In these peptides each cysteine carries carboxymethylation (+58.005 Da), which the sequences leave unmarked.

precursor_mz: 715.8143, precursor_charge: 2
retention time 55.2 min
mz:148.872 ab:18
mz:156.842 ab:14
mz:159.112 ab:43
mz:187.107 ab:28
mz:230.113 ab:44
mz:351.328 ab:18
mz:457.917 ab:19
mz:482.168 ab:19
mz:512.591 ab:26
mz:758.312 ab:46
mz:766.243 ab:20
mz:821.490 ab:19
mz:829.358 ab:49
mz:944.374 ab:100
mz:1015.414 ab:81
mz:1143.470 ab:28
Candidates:
  SVTQADAGTYTCR | near certain
Modifications: only the fixed ones
Calculated mass: 1429.6144 Da
Mass error: -0.2 ppm
Share of listed intensity explained: 73%
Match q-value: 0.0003
Protein: Kin of IRRE-like protein 1 (Kirrel1, Q80W68)
Position in protein: 392-404
Taxon: Mus musculus
Peak labels:
758.312,y6
829.358,y7
944.374,y8
1015.414,y9
1143.470,y10
187.107,b2
159.112,a2
230.113,TQ internal

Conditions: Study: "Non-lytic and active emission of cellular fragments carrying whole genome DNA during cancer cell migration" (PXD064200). Organism: Mus musculus. Protein cleavage by trypsin. The measurements were made on Orbitrap Fusion.